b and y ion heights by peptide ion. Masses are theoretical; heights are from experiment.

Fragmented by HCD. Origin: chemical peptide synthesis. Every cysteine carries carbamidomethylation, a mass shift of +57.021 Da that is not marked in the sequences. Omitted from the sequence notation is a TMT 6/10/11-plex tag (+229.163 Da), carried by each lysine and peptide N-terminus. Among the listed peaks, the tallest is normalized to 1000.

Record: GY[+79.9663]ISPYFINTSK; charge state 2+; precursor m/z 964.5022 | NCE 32
287.192/220 <b1>, 376.276/740 <y1>, 463.308/560 <y2>, 530.221/580 <b2>, 564.355/560 <y3>
643.305/550 <b3>, 678.398/1000 <y4>, 730.337/660 <b4>, 791.482/500 <y5>, 938.551/450 <y6>
990.453/460 <b6>, 1101.614/90 <y7>, 1137.522/410 <b7>, 1198.667/860 <y8>, 1250.606/350 <b8>
1285.699/500 <y9>, 1364.649/170 <b9>, 1398.783/160 <y10>

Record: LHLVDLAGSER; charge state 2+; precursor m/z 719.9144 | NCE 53
175.119/810 <y1>, 304.162/80 <y2>, 343.254/1000 <b1>, 391.194/60 <y3>, 404.250/180 <b5^2>
448.215/90 <y4>, 480.313/980 <b2>, 519.252/100 <y5>, 593.397/180 <b3>, 632.336/310 <y6>
692.466/40 <b4>, 747.363/30 <y7>, 807.493/120 <b5>

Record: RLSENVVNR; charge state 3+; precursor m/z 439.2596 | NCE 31
175.119/800 <y1>, 193.639/160 <b1^2>, 289.162/350 <y2>, 293.697/90 <b3^2>, 358.219/340 <b4^2>
388.230/950 <y3>, 415.240/1000 <b5^2>, 464.774/960 <b6^2>, 487.299/470 <y4>, 514.309/600 <b7^2>
571.330/700 <b8^2>, 601.342/620 <y5>, 715.430/100 <b4>, 730.384/150 <y6>, 817.416/170 <y7>
829.473/230 <b5>, 928.541/200 <b6>, 930.500/130 <y8>

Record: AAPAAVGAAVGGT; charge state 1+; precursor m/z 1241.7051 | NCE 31
301.207/360 <b1>, 333.177/20 <y4>, 372.244/1000 <b2>, 469.297/80 <b3>, 532.273/20 <y7>
540.334/420 <b4>, 611.371/970 <b5>, 631.341/30 <y8>, 710.440/770 <b6>, 767.461/370 <b7>
838.498/610 <b8>, 870.468/120 <y11>, 909.536/760 <b9>, 941.505/30 <y12>, 1008.604/450 <b10>
1065.625/120 <b11>, 1122.647/90 <b12>

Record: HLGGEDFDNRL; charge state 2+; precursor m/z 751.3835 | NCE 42
132.102/70 <y1>, 288.203/100 <y2>, 367.229/810 <b1>, 402.246/1000 <y3>, 419.716/140 <b6^2>
480.313/200 <b2>, 537.335/90 <b3>, 550.764/40 <b8^2>, 594.356/70 <b4>, 664.341/270 <y5>
723.399/110 <b5>, 779.368/70 <y6>, 838.426/210 <b6>, 1022.454/240 <y9>, 1100.521/110 <b8>
1135.538/110 <y10>, 1214.564/50 <b9>

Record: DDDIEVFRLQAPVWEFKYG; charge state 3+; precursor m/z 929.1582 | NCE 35
239.103/20 <y2>, 345.197/360 <b1>, 460.224/530 <b2>, 575.251/1000 <b3>, 596.361/250 <y3>
610.311/270 <b8^2>, 627.840/40 <y8^2>, 663.358/20 <y9^2>, 666.854/20 <b9^2>, 688.335/180 <b4>
730.883/210 <b10^2>, 743.429/390 <y4>, 766.401/140 <b11^2>, 814.928/90 <b12^2>, 817.378/540 <b5>
861.980/30 <y12^2>, 864.462/150 <b13^2>, 872.472/210 <y5>, 916.446/360 <b6>, 935.514/40 <y13^2>
957.502/90 <b14^2>, 985.049/160 <y14^2>, 1022.023/210 <b15^2>, 1049.570/50 <y15^2>, 1058.551/200 <y6>
1063.515/80 <b7>, 1095.557/50 <b16^2>, 1106.112/270 <y16^2>, 1157.619/40 <y7>, 1163.625/140 <y17^2>
1219.616/20 <b8>, 1221.139/60 <y18^2>, 1254.672/260 <y8>, 1325.709/80 <y9>, 1453.768/30 <y10>
1460.758/20 <b10>, 1531.795/50 <b11>, 1566.852/40 <y11>, 1727.917/20 <b13>

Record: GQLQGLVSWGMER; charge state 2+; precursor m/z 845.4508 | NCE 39
175.119/1000 <y1>, 287.192/510 <b1>, 304.162/100 <y2>, 415.250/940 <b2>, 492.223/200 <y4>
528.334/530 <b3>, 656.393/600 <b4>, 678.303/140 <y5>, 713.414/810 <b5>, 765.335/280 <y6>
826.498/780 <b6>, 864.403/210 <y7>, 925.567/440 <b7>, 977.487/140 <y8>, 1012.599/270 <b8>
1034.509/480 <y9>, 1162.567/280 <y10>, 1275.651/200 <y11>, 1515.783/260 <b12>

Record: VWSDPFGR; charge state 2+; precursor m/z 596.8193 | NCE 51
175.119/560 <y1>, 232.140/200 <y2>, 329.239/480 <b1>, 379.209/100 <y3>, 476.262/1000 <y4>
515.318/140 <b2>, 602.350/90 <b3>, 717.377/290 <b4>

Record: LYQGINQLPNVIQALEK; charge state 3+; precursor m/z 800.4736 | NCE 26
343.254/10 <b1>, 376.276/300 <y1>, 409.253/40 <y5^2>, 465.795/40 <y6^2>, 505.318/450 <y2>
506.318/90 <b2>, 618.402/440 <y3>, 620.877/490 <y9^2>, 634.376/60 <b3>, 677.419/60 <y10^2>
689.440/440 <y4>, 691.398/100 <b4>, 804.482/280 <b5>, 817.498/520 <y5>, 918.525/90 <b6>
930.582/350 <y6>, 1029.651/40 <y7>, 1046.583/350 <b7>, 1143.693/50 <y8>, 1159.667/1000 <b8>
1240.746/610 <y9>, 1353.830/20 <y10>, 1370.763/30 <b10>, 1469.831/80 <b11>, 1582.915/50 <b12>

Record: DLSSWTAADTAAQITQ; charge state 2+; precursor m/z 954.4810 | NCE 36
147.076/1000 <y1>, 248.124/894 <y2>, 345.197/333 <b1>, 458.281/307 <b2>, 545.313/333 <b3>
632.345/640 <b4>, 818.425/733 <b5>, 919.472/933 <b6>, 990.509/813 <b7>, 1061.547/507 <b8>
1176.573/586 <b9>, 1277.621/120 <b10>, 1348.658/187 <b11>, 1419.695/173 <b12>

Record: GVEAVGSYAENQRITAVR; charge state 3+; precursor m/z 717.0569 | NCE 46
175.119/960 <y1>, 274.187/100 <y2>, 287.192/350 <b1>, 345.224/100 <y3>, 386.260/310 <b2>
422.262/20 <y7^2>, 446.272/220 <y4>, 479.283/80 <y8^2>, 515.303/800 <b3>, 559.356/210 <y5>
586.340/1000 <b4>, 685.408/250 <b5>, 732.881/20 <y13^2>, 742.430/310 <b6>, 782.416/20 <y14^2>
795.907/40 <b13^2>, 817.934/30 <y15^2>, 829.462/220 <b7>, 992.525/30 <b8>, 1063.562/30 <b9>

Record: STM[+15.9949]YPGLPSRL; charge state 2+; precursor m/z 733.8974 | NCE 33
288.203/90 <y2>, 317.202/530 <b1>, 418.250/360 <b2>, 472.288/450 <y4>, 565.285/320 <b3>
585.372/60 <y5>, 642.393/100 <y6>, 668.350/470 <b10^2>, 728.349/490 <b4>, 739.446/1000 <y7>
882.423/190 <b6>, 902.509/290 <y8>, 995.507/500 <b7>, 1049.545/50 <y9>, 1150.593/100 <y10>
1179.592/40 <b9>

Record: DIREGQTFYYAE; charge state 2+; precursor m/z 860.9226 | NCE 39
148.060/320 <y1>, 219.098/250 <y2>, 345.197/1000 <b1>, 382.161/40 <y3>, 458.281/190 <b2>
464.756/190 <b6^2>, 515.280/350 <b7^2>, 588.814/450 <b8^2>, 614.382/70 <b3>, 670.346/330 <b9^2>
751.878/90 <b10^2>, 800.446/80 <b5>, 1029.553/100 <b7>, 1176.621/130 <b8>, 1376.648/130 <y11>